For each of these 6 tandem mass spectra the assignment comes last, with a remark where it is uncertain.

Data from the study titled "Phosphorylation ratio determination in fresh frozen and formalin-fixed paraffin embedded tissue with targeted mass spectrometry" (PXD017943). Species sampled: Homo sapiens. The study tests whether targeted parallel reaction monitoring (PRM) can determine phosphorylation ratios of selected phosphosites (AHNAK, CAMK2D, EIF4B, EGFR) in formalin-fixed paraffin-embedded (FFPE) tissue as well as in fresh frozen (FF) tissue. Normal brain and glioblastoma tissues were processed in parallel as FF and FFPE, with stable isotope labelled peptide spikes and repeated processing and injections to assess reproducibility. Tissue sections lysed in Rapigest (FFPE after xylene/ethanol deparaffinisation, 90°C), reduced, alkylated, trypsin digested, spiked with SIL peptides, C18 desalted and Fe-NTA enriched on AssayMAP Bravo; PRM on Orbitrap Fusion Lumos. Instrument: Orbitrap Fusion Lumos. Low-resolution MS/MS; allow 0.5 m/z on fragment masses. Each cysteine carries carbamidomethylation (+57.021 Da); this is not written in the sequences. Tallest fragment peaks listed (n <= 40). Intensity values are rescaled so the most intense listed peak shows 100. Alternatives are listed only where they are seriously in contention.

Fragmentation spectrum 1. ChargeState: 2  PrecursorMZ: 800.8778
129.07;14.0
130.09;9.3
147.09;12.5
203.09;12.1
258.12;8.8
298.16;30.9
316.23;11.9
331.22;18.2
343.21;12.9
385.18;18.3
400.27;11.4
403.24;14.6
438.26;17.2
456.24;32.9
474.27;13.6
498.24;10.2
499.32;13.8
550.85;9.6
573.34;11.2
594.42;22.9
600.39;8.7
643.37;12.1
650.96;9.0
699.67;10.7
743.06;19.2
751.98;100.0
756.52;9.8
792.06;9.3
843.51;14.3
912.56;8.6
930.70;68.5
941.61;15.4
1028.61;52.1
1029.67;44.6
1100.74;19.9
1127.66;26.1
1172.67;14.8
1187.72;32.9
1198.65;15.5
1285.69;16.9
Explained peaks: 147.09 -> y(1) +K, 331.22 -> y(3) +PS, 498.24 -> y(4) +S(+79.97), 941.61 -> y(8), 1028.61 -> y(9) +S, 1127.66 -> y(10) +V, 1198.65 -> y(11) +A, 1285.69 -> y(12) +S, 203.09 -> b(2) +DS, 316.23 -> b(3) +I, 403.24 -> b(4) +S, 474.27 -> b(5) +A, 573.34 -> b(6) +V, 400.27 -> y(4)-H3PO4, 499.32 -> y(5)-H3PO4, 756.52 -> y(7)-H3PO4, 843.51 -> y(8)-H3PO4, 930.70 -> y(9)-H3PO4, 1100.74 -> y(11)-H3PO4, 550.85 -> y(11)-H3PO4²⁺, 1187.72 -> y(12)-H3PO4, 594.42 -> y(12)-H3PO4²⁺, 650.96 -> y(13)-H3PO4²⁺, 298.16 -> b(3)-H2O, 385.18 -> b(4)-H2O, 456.24 -> b(5)-H2O, 1172.67 -> b(12)-H3PO4, 643.37 -> y(12)²⁺ or b(7)-NH3, 751.98 -> precursor-H3PO4²⁺, 792.06 -> precursor-H2O²⁺
Candidate sequences:
1. DSISAVSSEKVS(+79.97)PSK, 98%
Elemental formula: C63H110N17O29P
Intensity explained: 81%
Backbone bonds with an ion: 9 of 14
Measured neutral mass: 1599.741 Da

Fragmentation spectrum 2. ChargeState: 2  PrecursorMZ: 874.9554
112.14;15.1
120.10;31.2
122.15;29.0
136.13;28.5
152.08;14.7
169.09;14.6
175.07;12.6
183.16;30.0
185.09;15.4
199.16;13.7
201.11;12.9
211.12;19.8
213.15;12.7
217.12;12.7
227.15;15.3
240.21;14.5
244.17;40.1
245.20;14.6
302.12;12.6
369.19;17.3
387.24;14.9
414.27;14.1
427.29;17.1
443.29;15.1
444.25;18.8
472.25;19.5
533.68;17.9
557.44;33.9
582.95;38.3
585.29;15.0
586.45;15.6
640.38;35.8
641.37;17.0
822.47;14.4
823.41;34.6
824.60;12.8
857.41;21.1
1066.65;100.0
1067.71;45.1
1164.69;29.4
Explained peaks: no assignments
Candidate sequences: unidentified
Measured neutral mass: 1747.896 Da

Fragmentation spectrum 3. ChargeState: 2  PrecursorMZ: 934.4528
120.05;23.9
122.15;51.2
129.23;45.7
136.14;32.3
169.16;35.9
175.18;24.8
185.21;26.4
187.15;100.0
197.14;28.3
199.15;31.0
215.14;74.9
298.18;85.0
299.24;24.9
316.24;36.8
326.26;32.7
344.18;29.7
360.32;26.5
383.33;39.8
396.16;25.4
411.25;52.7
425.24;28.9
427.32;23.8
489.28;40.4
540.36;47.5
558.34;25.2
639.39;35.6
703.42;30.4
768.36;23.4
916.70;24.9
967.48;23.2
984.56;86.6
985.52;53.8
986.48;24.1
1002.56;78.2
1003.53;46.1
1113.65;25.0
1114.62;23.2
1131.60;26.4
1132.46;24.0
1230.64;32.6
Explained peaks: 360.32 -> y(3) +NVK, 489.28 -> y(4) +E, 703.42 -> y(6) +TI, 1002.56 -> y(9) +PSD, 1131.60 -> y(10) +E, 1230.64 -> y(11) +V, 215.14 -> b(2) +TI, 396.16 -> b(3) +T(+79.97), 1113.65 -> y(10)-H2O, 197.14 -> b(2)-H2O, 298.18 -> b(3)-H3PO4, 411.25 -> b(4)-H3PO4, 540.36 -> b(5)-H3PO4, 639.39 -> b(6)-H3PO4, 768.36 -> b(7)-H3PO4, 187.15 -> a(2), 1003.53 -> y(9) M+1, 1132.46 -> y(10) M+1
Candidate sequences:
1. TIT(+79.97)LEVEPSDTIENVK, 85%
2. T(+79.97)ITLEVEPSDTIENVK, 10%
Elemental formula: C77H131N18O33P
Intensity explained: 52%
Backbone bonds with an ion: 8 of 15
Measured neutral mass: 1866.891 Da

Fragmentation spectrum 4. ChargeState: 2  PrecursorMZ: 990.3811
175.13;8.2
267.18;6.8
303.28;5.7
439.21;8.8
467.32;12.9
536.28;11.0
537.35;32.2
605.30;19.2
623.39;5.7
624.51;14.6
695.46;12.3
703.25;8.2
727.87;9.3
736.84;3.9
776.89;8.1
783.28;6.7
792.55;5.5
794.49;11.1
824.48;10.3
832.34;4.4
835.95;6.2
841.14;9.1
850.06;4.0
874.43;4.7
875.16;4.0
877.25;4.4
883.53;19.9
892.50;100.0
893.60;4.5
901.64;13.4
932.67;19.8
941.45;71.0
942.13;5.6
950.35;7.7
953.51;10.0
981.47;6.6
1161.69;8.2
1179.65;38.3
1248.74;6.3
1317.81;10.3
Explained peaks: 175.13 -> y(1) +R, 303.28 -> y(2) +Q, 537.35 -> y(4) +PH, 624.51 -> y(5) +S, 695.46 -> y(6) +A, 824.48 -> y(7) +E, 953.51 -> y(8) +E, 1179.65 -> y(10) +PE, 467.32 -> b(4), 1161.69 -> y(10)-H2O, 1248.74 -> y(11)-H3PO4, 776.89 -> y(13)-H3PO4²⁺, 536.28 -> b(5)-H3PO4, 703.25 -> b(6)-H3PO4, 783.28 -> b(6)-H2O, 439.21 -> a(4), 941.45 -> precursor-H3PO4²⁺, 981.47 -> precursor-H2O²⁺
Candidate sequences:
1. LSEHS(+79.97)S(+79.97)PEEEASPHQR, 95%
2. LS(+79.97)EHSS(+79.97)PEEEASPHQR, 5%
Elemental formula: C74H116N24O36P2
Intensity explained: 50%
Backbone bonds with an ion: 9 of 15
Measured neutral mass: 1978.748 Da

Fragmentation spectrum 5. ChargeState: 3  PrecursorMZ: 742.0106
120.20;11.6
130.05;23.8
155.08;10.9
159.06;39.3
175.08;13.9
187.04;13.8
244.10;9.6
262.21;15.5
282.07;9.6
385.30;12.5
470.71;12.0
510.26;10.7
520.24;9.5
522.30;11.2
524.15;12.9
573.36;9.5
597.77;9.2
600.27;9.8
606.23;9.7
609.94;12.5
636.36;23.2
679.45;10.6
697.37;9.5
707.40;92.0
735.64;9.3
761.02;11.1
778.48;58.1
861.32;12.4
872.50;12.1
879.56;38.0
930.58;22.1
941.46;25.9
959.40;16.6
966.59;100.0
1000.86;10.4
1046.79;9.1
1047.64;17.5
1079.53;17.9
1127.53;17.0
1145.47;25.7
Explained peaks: 175.08 -> y(1) +R, 262.21 -> y(2) +S, 522.30 -> y(4) +FL, 636.36 -> y(5) +N, 707.40 -> y(6) +A, 778.48 -> y(7) +A, 879.56 -> y(8) +T, 966.59 -> y(9) +S, 1079.53 -> y(10) +L, 872.50 -> b(9), 959.40 -> b(10) +S, 1145.47 -> b(11) +W, 573.36 -> b(11)²⁺, 244.10 -> y(2)-H2O, 120.20 -> Imm-F, 159.06 -> Imm-W
Candidate sequences:
1. VGS(+79.97)HPEGGASWLSTAANFLSR, 98%
Elemental formula: C94H143N28O33P
Intensity explained: 61%
Backbone bonds with an ion: 11 of 20
Measured neutral mass: 2223.010 Da

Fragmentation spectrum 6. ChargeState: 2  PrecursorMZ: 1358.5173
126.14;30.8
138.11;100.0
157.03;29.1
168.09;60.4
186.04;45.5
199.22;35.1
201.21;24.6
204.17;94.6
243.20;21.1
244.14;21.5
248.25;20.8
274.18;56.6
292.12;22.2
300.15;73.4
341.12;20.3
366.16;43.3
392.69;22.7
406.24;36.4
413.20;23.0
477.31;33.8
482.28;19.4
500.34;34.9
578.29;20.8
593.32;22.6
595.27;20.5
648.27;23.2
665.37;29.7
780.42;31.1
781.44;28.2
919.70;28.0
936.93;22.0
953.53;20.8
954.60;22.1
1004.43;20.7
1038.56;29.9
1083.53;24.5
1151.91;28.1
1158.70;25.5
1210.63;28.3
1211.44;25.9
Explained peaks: 248.25 -> y(2) +TK, 406.24 -> y(4) +GT, 477.31 -> y(5) +A, 578.29 -> y(6) +T, 665.37 -> y(7) +S, 1038.56 -> y(10) +EED, 1210.63 -> y(12) +GD, 300.15 -> b(3) +ALD, 413.20 -> b(4) +I, 500.34 -> b(5) +S, 1004.43 -> b(9), 648.27 -> y(7)-NH3, 482.28 -> b(5)-H2O, 595.27 -> b(6)-H2O, 157.03 -> a(2), 780.42 -> y(8) or b(7), 1211.44 -> y(12) M+1
Candidate sequences:
1. ALDISLS(+79.97)S(+79.97)GEEDEGDEEDSTAGTTK, 70%
2. ALDIS(+79.97)LSS(+79.97)GEEDEGDEEDSTAGTTK, 15%
3. ALDIS(+79.97)LS(+79.97)SGEEDEGDEEDSTAGTTK, 10%
Measured neutral mass: 2715.020 Da